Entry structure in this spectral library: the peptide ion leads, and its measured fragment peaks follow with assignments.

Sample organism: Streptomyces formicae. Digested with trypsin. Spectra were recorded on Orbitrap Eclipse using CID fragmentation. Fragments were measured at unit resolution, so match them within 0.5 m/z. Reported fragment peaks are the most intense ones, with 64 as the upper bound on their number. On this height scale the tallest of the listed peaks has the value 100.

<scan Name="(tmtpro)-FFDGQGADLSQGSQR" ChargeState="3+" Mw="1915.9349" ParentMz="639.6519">
<mass>303.13 390.19 447.21 448.22 451.31 452.22 453.26 469.78 470.21 478.73 479.21 479.74 481.67 505.22 505.82 509.73 510.35 514.24 514.78 562.70 563.23 563.79 571.13 571.78 572.32 575.30 576.29 579.28 579.85 587.34 599.37 600.36 619.84 623.14 628.15 628.89 631.34 662.37 663.29 664.08 671.76 672.33 672.82 677.29 714.35 715.42 764.34 764.87 765.41 771.41 775.40 776.42 799.32 808.34 872.33 873.33 890.45 891.42 899.45 900.43 1027.55 1142.49 1143.50 1144.48</mass>
<abundance>7 14 43 21 5 12 5 7 5 32 29 7 5 5 6 9 12 25 22 12 13 5 5 24 44 27 13 6 17 7 8 6 6 6 100 43 5 55 42 5 10 28 5 5 9 5 13 29 7 4 13 6 5 9 7 5 19 16 8 14 4 11 19 6</abundance>
<ion>"y2" "y3" "y4" "" "" "b1" "b1 iso1" "" "" "b6^2" "" "" "" "b7-18^2" "" "y10^2" "" "b7^2" "" "b8-18^2" "" "" "" "b8^2" "" "y5" "y5 iso1" "" "" "" "b2" "" "" "" "b9^2" "" "" "y6" "" "" "" "b10^2" "" "" "b3" "b3 iso1" "" "b12^2" "" "b4" "y7" "y7 iso1" "" "b13^2" "" "" "y8" "" "b5" "" "b7" "b8" "" ""</ion>
</scan>
How sure: confident

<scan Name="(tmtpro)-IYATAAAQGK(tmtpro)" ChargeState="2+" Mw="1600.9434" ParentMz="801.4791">
<mass>305.17 390.33 418.29 440.36 451.26 468.29 508.33 569.30 581.40 620.42 636.35 652.27 652.62 654.44 664.41 669.84 670.34 682.46 707.44 708.36 739.46 753.32 757.27 764.80 765.50 766.75 774.84 775.16 775.53 777.28 778.38 778.87 779.39 780.38 780.77 783.47 789.31 792.35 792.93 824.48 849.44 895.48 950.58 966.49 982.46 983.54 1015.87 1016.30 1021.56 1094.57 1121.69 1123.08 1123.55 1151.64 1184.63 1185.62 1372.76 1428.77 1440.73 1441.73 1444.77 1445.81 1446.84 1447.73</mass>
<abundance>11 19 63 9 19 40 39 29 20 8 26 20 8 12 17 10 9 68 36 10 18 21 13 11 15 8 11 43 30 13 31 8 14 17 22 67 10 35 10 25 21 43 20 29 14 8 8 9 36 45 10 16 8 13 100 18 25 8 19 13 18 47 85 16</abundance>
<ion>"" "a1" "b1" "" "y1" "" "y2" "" "b2" "" "y3" "b3" "" "" "" "" "" "" "y4" "y4 iso1" "" "b4" "" "" "" "" "" "" "" "" "y5" "" "" "" "" "" "" "precursor-18^2" "" "b5" "y6" "b6" "y7" "b7" "" "" "" "" "y8" "b8" "" "" "" "b9" "y9" "y9 iso1" "" "" "" "" "" "" "" ""</ion>
</scan>
How sure: confident

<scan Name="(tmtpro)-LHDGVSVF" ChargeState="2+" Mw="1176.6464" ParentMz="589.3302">
<mass>335.70 342.14 352.11 364.14 399.72 404.70 413.19 413.70 414.33 414.85 418.28 419.23 440.13 444.73 445.24 445.76 448.20 448.77 451.31 457.22 457.79 460.48 483.75 488.37 488.82 492.84 497.16 497.79 502.36 506.75 507.31 508.24 515.72 543.85 545.28 546.52 547.48 548.45 549.37 553.66 554.11 554.61 555.27 556.83 557.24 561.34 563.06 566.33 568.60 571.28 572.31 574.53 577.50 578.34 580.38 583.35 606.29 670.36 760.41 826.46 877.49 878.37 913.45 1023.50</mass>
<abundance>1 1 1 7 12 1 1 36 3 1 1 2 2 1 26 8 41 3 4 30 2 1 7 2 2 14 1 100 1 19 2 2 1 2 8 3 1 3 1 5 4 25 5 1 1 3 5 2 1 12 2 2 2 1 12 1 2 3 1 10 11 4 2 1</abundance>
<ion>"" "" "" "" "" "" "" "b5^2" "" "" "" "" "" "" "" "" "b6-18^2" "" "y4" "b6^2" "" "" "" "" "" "" "" "b7-18^2" "" "b7^2" "" "" "" "" "" "" "" "" "" "" "" "" "b2" "" "" "" "" "" "" "" "" "" "" "" "precursor-18^2" "" "" "b3" "" "b5" "" "" "" ""</ion>
</scan>
How sure: confident

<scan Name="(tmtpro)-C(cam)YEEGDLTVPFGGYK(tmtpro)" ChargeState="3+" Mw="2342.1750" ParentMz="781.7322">
<mass>391.15 451.28 478.15 486.80 487.24 487.78 488.38 521.79 522.27 530.79 591.22 595.28 614.30 627.71 628.25 634.37 636.69 637.26 671.27 676.93 677.27 677.89 686.29 686.87 704.76 705.30 721.35 725.81 728.42 729.45 731.47 733.09 741.96 746.95 750.86 751.30 755.73 756.24 761.20 767.76 770.72 772.90 773.39 850.18 860.48 929.54 930.37 972.57 973.52 974.52 1042.46 1060.59 1075.60 1158.65 1371.58 1372.63 1373.52 1402.68 1403.70 1404.63 1405.93 1406.74 1407.75 1408.71</mass>
<abundance>4 13 5 23 22 5 16 9 4 7 6 13 4 15 18 16 4 7 4 5 55 100 8 10 4 4 5 6 8 7 10 6 5 5 8 7 6 5 5 5 5 9 6 4 13 17 4 59 71 11 4 9 16 4 13 21 5 5 6 4 4 9 8 8</abundance>
<ion>"" "y1" "" "y6^2" "" "" "" "" "" "" "" "" "y2" "b8-18^2" "b2" "y9-18^2" "b8^2" "" "y3" "" "b9-18^2" "" "b9^2" "" "" "" "" "b10-18^2" "y4" "" "" "" "" "" "" "" "" "" "" "" "" "" "" "" "" "" "" "y6" "" "" "" "" "" "" "b9" "" "" "" "" "" "" "" "" ""</ion>
</scan>
How sure: confident